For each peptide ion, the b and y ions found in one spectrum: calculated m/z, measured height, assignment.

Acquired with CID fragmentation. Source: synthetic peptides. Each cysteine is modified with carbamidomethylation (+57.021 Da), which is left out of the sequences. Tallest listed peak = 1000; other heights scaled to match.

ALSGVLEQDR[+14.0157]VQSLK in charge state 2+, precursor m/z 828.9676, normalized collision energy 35
260.197(40) [y2] / 272.160(10) [b3] / 329.182(80) [b4] / 347.229(180) [y3] / 428.250(180) [b5] / 475.287(90) [y4] / 494.283(30) [y8++] / 541.334(100) [b6] /
542.293(40) [b10++] / 558.804(50) [y9++] / 574.356(120) [y5] / 591.828(40) [b11++] / 615.346(220) [y10++] / 655.857(60) [b12++] / 664.880(70) [y11++] / 670.377(110) [b7] /
693.391(300) [y12++] / 699.373(120) [b13++] / 736.907(930) [y13++] / 744.473(1000) [y6] / 755.915(50) [b14++] / 793.449(100) [y14++] / 798.436(60) [b8] / 859.500(240) [y7] /
913.463(280) [b9] / 987.558(460) [y8] / 1083.579(250) [b10] / 1116.601(540) [y9] / 1182.648(390) [b11] / 1229.685(590) [y10] / 1310.706(530) [b12] / 1328.753(50) [y11] /
1385.775(60) [y12] / 1397.738(190) [b13] / 1472.807(80) [y13] / 1510.822(310) [b14]

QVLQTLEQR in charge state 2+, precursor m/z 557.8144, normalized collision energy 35
175.119(40) [y1] / 228.134(140) [b2] / 303.178(340) [y2] / 323.680(30) [y5++] / 341.218(160) [b3] / 387.709(150) [y6++] / 432.220(660) [y3] / 444.251(260) [y7++] /
469.277(70) [b4] / 493.785(10) [y8++] / 545.304(320) [y4] / 570.325(20) [b5] / 646.352(1000) [y5] / 683.409(80) [b6] / 774.410(410) [y6] / 812.451(60) [b7] /
887.495(610) [y7] / 940.510(30) [b8]

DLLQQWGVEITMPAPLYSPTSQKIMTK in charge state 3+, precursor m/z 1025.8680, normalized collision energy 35
342.202(30) [b3] / 470.261(30) [b4] / 517.289(10) [y9++] / 560.805(50) [y10++] / 598.320(60) [b5] / 747.405(150) [y13++] / 748.439(50) [y6] / 782.924(20) [y14++] /
784.399(190) [b6] / 831.450(480) [y15++] / 835.471(10) [y7] / 841.420(50) [b7] / 896.969(380) [y16++] / 936.518(30) [y8] / 940.489(120) [b8] / 947.494(500) [y17++] /
1004.036(340) [y18++] / 1033.571(20) [y9] / 1068.558(560) [y19++] / 1069.531(460) [b9] / 1118.092(190) [y20++] / 1120.603(30) [y10] / 1146.603(1000) [y21++] / 1182.615(110) [b10] /
1239.642(600) [y22++] / 1283.666(80) [y11] / 1303.672(260) [y23++] / 1367.701(110) [y24++] / 1396.750(50) [y12] / 1414.703(40) [b12] / 1424.243(20) [y25++] / 1493.803(20) [y13] /
1661.893(20) [y15]

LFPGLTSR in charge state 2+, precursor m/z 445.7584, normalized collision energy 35
261.160(250) [b2] / 262.151(40) [y2] / 315.682(1000) [y6++] / 363.199(20) [y3] / 389.216(10) [y7++] / 533.304(20) [y5] / 630.357(600) [y6]

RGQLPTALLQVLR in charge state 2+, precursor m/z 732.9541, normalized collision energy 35
342.188(20) [b3] / 362.709(10) [b7++] / 419.251(30) [b8++] / 455.272(50) [b4] / 475.793(20) [b9++] / 515.330(20) [y4] / 539.822(20) [b10++] / 589.356(30) [b11++] /
628.414(20) [y5] / 653.373(20) [b6] / 654.904(10) [y12++] / 724.410(1000) [b7] / 741.498(20) [y6] / 812.535(20) [y7] / 837.494(140) [b8] / 913.583(10) [y8] /
950.578(110) [b9] / 1010.636(190) [y9] / 1078.637(100) [b10] / 1123.720(40) [y10] / 1177.705(60) [b11] / 1251.778(30) [y11] / 1290.789(120) [b12] / 1308.800(90) [y12]